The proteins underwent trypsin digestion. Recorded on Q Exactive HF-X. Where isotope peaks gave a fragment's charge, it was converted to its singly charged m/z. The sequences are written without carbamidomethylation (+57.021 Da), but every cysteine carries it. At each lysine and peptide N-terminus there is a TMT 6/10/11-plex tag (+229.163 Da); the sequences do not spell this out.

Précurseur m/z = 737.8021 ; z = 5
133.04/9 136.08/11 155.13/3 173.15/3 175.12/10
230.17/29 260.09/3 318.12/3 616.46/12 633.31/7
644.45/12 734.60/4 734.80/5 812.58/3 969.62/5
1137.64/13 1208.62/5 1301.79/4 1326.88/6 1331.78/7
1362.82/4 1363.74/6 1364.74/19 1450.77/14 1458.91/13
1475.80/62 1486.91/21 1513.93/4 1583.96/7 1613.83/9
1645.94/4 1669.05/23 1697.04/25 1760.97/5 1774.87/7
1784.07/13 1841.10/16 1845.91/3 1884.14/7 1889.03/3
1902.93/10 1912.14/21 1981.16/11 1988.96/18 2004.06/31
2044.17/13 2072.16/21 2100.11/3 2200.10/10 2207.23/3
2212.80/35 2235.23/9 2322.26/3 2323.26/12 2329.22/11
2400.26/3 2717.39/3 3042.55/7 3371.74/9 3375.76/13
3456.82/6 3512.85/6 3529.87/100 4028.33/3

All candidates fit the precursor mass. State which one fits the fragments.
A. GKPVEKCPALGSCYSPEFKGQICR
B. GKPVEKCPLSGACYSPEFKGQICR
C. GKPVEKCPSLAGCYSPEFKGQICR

GKPVEKCPLSGACYSPEFKGQICR, listed as B.

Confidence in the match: 0.99
Assigned peaks:
immonium C(cam)	133.04
immonium Y	136.08
y1	175.12
cleaved tag	230.17
y2-NH3	318.12
a2	616.46
y5	633.31
b2	644.45
b5	969.62
y7	1137.64
b6	1326.88
y9	1363.74
y10	1450.77
a7	1458.91
b7	1486.91
b8	1583.96
y11	1613.83
a9	1669.05
b9	1697.04
b10	1784.07
b11	1841.10
a12	1884.14
b12	1912.14
y15	1988.96
a13	2044.17
b13	2072.16
a14	2207.23
b14	2235.23
b15	2322.26